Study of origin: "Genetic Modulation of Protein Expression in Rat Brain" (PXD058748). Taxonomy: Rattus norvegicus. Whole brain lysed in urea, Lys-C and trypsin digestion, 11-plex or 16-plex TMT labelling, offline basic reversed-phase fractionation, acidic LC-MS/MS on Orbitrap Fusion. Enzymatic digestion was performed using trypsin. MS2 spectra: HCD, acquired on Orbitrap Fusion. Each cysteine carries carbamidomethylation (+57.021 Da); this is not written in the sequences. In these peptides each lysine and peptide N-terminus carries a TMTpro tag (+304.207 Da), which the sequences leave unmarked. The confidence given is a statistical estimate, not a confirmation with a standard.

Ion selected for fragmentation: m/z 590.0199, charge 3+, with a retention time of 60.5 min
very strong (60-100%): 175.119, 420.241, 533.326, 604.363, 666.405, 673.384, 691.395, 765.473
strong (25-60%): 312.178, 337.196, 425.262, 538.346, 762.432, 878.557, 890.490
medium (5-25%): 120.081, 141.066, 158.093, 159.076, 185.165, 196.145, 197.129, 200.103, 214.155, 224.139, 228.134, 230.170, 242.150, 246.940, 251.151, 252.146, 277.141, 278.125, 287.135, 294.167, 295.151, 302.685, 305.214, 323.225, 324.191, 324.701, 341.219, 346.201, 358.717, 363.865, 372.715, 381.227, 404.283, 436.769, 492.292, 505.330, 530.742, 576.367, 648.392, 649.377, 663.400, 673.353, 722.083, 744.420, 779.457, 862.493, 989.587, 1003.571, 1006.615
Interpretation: DLASAQLVQILHR, probability 99%
Modified residues: only the fixed ones | Calculated mass: 1767.0328 Da | Precursor error: +2.9 ppm | Explained intensity: 80% | Bond coverage: 12 of 12 | Source protein: Rap1 GTPase-GDP dissociation stimulator 1 (Rap1gds1, A0A0G2K1D2)
Peak identities: 141.066 is AS-H2O internal, 158.093 is y1-NH3, 159.076 is AS internal, 175.119 is y1, 200.103 is AQ internal, 214.155 is QL-CO internal, 228.134 is VQ internal, 242.150 is QL internal, 251.151 is LH internal, 287.135 is SAQ internal, 294.167 is y2-H2O, 295.151 is y2-NH3, 305.214 is whole tag, 312.178 is y2, 341.219 is QLV internal, 420.241 is b1, 425.262 is y3, 492.292 is QILH internal, 505.330 is a2, 533.326 is b2, 538.346 is y4, 576.367 is a3, 604.363 is b3, 649.377 is y5-NH3, 663.400 is a4, 666.405 is y5, 673.384 is b4-H2O, 691.395 is b4, 744.420 is b5-H2O, 762.432 is b5, 765.473 is y6, 862.493 is a6, 878.557 is y7, 890.490 is b6, 989.587 is y8-NH3, 1003.571 is b7, 1006.615 is y8